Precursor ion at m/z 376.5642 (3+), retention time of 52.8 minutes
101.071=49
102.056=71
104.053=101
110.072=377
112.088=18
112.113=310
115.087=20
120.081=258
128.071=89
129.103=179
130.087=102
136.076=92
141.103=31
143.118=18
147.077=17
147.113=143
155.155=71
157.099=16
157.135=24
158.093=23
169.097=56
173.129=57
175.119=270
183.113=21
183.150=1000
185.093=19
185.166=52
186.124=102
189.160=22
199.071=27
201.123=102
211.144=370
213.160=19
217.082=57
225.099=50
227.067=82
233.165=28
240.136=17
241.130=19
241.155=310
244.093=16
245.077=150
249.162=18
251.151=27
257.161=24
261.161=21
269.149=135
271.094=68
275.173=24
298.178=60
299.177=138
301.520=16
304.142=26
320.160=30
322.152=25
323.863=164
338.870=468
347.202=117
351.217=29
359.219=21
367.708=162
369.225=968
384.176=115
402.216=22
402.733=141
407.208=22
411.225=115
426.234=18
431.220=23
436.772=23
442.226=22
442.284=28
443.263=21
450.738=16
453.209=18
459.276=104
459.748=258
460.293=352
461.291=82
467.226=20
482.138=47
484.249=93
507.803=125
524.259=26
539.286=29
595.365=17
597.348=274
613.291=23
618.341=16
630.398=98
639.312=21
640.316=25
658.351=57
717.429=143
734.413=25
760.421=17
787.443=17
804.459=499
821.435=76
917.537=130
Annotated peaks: 101.071 is imm Q; 129.103 is y1-H2O; 130.087 is y1-NH3; 147.113 is y1; 183.150 is a2; 211.144 is b2; 257.161 is y2-H2O; 275.173 is y2; 298.178 is int PLS; 338.870 is y9+++; 359.219 is y6++; 402.733 is y7++; 443.263 is y3-NH3; 459.276 is y8++; 460.293 is y3; 507.803 is y9++; 630.398 is y5; 717.429 is y6; 787.443 is y7-NH3; 804.459 is y7; 917.537 is y8
Best match: IPLSSGIK[Carbamidomethyl]QK
Chance of being right: 90%
Calculated monoisotopic mass: 1126.6710 Da
Mass error: -0.2 ppm
Explained intensity: 39%
Stretches of unproven order: G6-I7

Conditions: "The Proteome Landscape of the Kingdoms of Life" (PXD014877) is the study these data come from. Conditions of this sample: organism: Gallus gallus; fraction: high-pH fraction 7. The proteins were cleaved with trypsin. Fragmentation was carried out by HCD, with Q Exactive as the instrument.